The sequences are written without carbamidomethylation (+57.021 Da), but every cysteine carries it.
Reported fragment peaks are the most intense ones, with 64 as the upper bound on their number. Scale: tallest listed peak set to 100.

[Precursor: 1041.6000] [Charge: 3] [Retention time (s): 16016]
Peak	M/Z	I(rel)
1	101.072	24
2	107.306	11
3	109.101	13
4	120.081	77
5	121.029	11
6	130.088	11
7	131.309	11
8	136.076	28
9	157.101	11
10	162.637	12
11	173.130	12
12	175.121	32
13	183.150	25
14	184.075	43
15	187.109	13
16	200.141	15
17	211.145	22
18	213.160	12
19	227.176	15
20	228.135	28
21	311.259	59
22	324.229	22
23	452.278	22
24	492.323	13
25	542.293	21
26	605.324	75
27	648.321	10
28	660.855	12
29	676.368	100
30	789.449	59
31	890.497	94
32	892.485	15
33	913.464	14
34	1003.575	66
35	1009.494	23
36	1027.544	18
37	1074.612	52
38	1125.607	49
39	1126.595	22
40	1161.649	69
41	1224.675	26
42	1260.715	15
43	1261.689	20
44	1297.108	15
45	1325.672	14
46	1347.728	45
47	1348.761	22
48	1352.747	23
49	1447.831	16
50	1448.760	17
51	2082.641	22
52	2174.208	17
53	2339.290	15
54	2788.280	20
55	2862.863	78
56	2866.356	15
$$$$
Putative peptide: GGISNILEELVVQPLLVSVSALTLATETVR as its M+1 isotope
Confidence: fairly high, 90%
Modified residues: none
Elemental formula: C139H241N35O45
Source protein: T-complex protein 1 subunit delta (CCT4, P50991)
Protein positions: 498-527
Order taken from the database: G1-I3, S4-I6, L7-E9, L10-V11, P14-S18, T26-V29
Ions assigned:
101.07  Imm-Q
175.12  y1
183.15  internal PL-28
187.11  internal VS
200.14  a3
211.15  internal PL
213.16  internal LV
227.18  internal IL
228.14  b3
324.23  internal PLL
542.29  b6
605.32  y5
676.37  y6
789.45  y7
890.50  y8
913.46  b9
1003.58  y9
1074.61  y10
1125.61  b11
1161.65  y11
1224.68  b12
1260.72  y12
1352.75  b13
1447.83  y27(2+)

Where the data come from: This sample is of Homo sapiens origin. Conditions of this sample: material: cells; extract: HLA class I bound peptides (immunoprecipitation); fraction: SCX fraction 3. Fragmentation technique: HCD.